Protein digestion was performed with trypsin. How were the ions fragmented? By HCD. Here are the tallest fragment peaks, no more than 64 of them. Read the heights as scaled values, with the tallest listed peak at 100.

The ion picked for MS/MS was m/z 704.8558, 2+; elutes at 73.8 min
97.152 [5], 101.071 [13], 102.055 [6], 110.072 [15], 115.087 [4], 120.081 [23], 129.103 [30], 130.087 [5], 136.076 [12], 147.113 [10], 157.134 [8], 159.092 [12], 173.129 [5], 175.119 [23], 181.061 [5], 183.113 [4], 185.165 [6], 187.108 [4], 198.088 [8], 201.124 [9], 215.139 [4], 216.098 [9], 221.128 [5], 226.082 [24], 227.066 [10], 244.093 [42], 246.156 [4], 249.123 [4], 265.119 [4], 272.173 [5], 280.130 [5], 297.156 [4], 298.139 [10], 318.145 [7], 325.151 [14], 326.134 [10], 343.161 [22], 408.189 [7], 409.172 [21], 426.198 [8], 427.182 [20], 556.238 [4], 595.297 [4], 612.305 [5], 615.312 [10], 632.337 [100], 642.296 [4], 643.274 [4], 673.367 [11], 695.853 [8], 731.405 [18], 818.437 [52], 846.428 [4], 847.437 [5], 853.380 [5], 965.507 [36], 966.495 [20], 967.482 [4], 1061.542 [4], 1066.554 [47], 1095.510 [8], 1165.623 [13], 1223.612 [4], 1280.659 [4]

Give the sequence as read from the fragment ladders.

Neutral precursor mass: 1407.697 Da, from m/z 704.8558 at charge 2+.

y ladder, read from the C-terminal end, beginning with water plus a proton (19.018):
y1 175.119: +156.101 = R
y? 632.337: +457.218 = an unresolved gap
y? 731.405: +99.068 = V
y? 818.437: +87.032 = S
y? 965.507: +147.070 = F
y? 1066.554: +101.047 = T
y? 1165.623: +99.069 = V
y? 1280.659: +115.036 = D
MH+ - last y ion: 128.05 = Q

Series: b; read from: N-terminus; start: a proton (1.007):
b2 244.093: +243.086 = a gap (could be D + Q, or E + N, or G + W, in either order)
b3 343.161: +99.068 = V

From these steps alone: QDVTFSV<gap 457.218>R.

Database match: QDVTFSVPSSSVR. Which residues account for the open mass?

Gap 457.218 -> PSSSV (457.217)
Peptide mass: 1407.699 Da (calculated).

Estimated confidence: 99%
Peak identities: y6+ at 632.337 | y8+ at 818.437 | y10+ at 1066.554 | b2+ at 244.093 | y9+ at 965.507 | b2-H2O+ at 226.082 | y1+ at 175.119 | imm. F at 120.081 | b3+ at 343.161 | b4-NH3+ at 427.182 | y7+ at 731.405 | b3-H2O+ at 325.151 | y11+ at 1165.623 | a1+ at 101.071 | b2-NH3+ at 227.066 | b3-NH3+ at 326.134 | y6-NH3+ at 615.312 | a2+ at 216.098 | int. VT at 201.124 | parent-H2O++ at 695.853 | b4-H2O+ at 426.198 | int. TF-CO at 221.128 | int. VT-CO at 173.129 | int. TF at 249.123 | int. SV at 187.108 | y12+ at 1280.659 | int. VT-H2O at 183.113